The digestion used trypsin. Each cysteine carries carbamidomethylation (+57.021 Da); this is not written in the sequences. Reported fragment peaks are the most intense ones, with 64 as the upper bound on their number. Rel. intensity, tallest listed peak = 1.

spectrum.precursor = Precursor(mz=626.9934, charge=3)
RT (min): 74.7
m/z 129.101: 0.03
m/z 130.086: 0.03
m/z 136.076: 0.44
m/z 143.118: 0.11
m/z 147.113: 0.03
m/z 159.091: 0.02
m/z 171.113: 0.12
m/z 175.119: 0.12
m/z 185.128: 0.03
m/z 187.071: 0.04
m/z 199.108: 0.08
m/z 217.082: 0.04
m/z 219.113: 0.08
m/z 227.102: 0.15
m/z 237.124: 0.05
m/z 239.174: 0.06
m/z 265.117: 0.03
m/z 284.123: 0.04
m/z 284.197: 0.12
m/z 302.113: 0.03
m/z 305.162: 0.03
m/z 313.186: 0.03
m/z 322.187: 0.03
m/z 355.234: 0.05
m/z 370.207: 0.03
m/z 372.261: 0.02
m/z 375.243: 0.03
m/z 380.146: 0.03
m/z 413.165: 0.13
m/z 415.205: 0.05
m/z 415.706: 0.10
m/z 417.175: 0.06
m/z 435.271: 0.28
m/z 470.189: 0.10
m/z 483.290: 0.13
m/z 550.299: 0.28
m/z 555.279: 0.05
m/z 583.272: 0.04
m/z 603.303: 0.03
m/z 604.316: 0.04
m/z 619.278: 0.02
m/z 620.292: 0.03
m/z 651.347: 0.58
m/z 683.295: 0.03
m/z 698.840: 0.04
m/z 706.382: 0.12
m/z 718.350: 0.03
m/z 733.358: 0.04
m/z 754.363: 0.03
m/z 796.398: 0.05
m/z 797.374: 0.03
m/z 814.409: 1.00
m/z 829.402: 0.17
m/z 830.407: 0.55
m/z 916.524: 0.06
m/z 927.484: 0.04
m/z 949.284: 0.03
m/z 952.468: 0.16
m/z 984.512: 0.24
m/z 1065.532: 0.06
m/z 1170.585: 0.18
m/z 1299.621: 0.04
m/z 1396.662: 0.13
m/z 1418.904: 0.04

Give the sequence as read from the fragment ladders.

Precursor: m/z 626.9934; charge: 3+; neutral mass: 1877.958 Da.

y series, C-terminal end first, starting from the mass of water plus a proton (19.018):
y1 175.119: +156.101 = R
y2 322.187: +147.068 = F
y3 435.271: +113.084 = L/I
y4 550.299: +115.028 = D
y5 651.347: +101.048 = T
y6 814.409: +163.062 = Y
y7 927.484: +113.075 = L/I
y8 984.512: +57.028 = G
y 1170.585: +186.073 = tentatively W, or A + D, or E + G, order unknown
y 1299.621: +129.036 = E
y 1396.662: +97.041 = P
Difference between MH+ and the last y ion: 482.30 = a gap, left open

From the N-terminus, the b series, with one proton (1.007) as its origin:
b2 171.113: +170.106 = tentatively A + V, or G + L/I, order unknown
b3 284.197: +113.084 = L/I
b4 355.234: +71.037 = A
b5 483.290: +128.056 = Q
b 952.468: +469.178 = a gap, left open

Partial sequence: [170.106]LAQPE[186.073]GLYTDLFR. Each L may be isoleucine.

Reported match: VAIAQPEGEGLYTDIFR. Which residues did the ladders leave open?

VA accounts for the 170.106 gap (calc. 170.106).
GE accounts for the 186.073 gap (calc. 186.064).
Total: 1877.952 Da calculated, 1877.958 Da from the precursor.

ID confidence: 99%
Marked peaks: [(814.41, "y6"), (651.35, "y5"), (136.08, "Imm-Y"), (435.27, "y3"), (550.30, "y4"), (984.51, "y8"), (1170.59, "y10"), (952.47, "b10"), (227.10, "int PE"), (1396.66, "y12"), (483.29, "b5"), (413.17, "int PEGE"), (284.20, "b3"), (175.12, "y1"), (171.11, "b2"), (143.12, "a2"), (470.19, "int PEGEG"), (199.11, "int PE-CO"), (237.12, "int YT-CO"), (796.40, "y6-H2O"), (355.23, "b4"), (1299.62, "y11"), (583.27, "int PEGEGL"), (698.84, "y12^2"), (927.48, "y7"), (187.07, "int EG"), (284.12, "int PEG"), (217.08, "int TD"), (754.36, "y13-NH3^2"), (185.13, "int AI"), (305.16, "y2-NH3"), (322.19, "y2"), (313.19, "int IAQ"), (265.12, "int YT"), (380.15, "int YTD"), (797.37, "y6-NH3")]